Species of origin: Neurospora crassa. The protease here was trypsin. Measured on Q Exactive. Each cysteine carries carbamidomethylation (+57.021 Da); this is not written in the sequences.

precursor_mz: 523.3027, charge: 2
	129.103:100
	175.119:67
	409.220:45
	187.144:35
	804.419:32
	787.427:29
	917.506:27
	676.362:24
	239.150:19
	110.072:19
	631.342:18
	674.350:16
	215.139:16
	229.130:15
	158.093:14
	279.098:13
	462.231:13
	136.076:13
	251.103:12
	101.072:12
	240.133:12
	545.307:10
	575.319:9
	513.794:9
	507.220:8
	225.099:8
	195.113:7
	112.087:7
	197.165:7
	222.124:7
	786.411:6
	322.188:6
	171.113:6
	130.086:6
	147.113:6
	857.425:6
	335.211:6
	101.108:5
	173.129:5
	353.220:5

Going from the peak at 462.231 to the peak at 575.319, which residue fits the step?
Measured gap 113.088 versus residue mass 113.084: a match to leucine or isoleucine (L/I).

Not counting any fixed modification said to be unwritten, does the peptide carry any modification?
Modifications to report: none.

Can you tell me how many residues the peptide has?
9 amino acid residues.

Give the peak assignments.
m/z 175.12: y1+
m/z 462.23: y4+
m/z 575.32: y5+
m/z 676.36: y6+
m/z 804.42: y7+
m/z 917.51: y8+
m/z 158.09: y1-NH3+
m/z 786.41: y7-H2O+
m/z 353.22: b3-NH3+
m/z 101.11: a1+
m/z 101.07: immonium Q
m/z 112.09: immonium R-NH3

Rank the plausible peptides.
KLQTLATDR - confident, 99%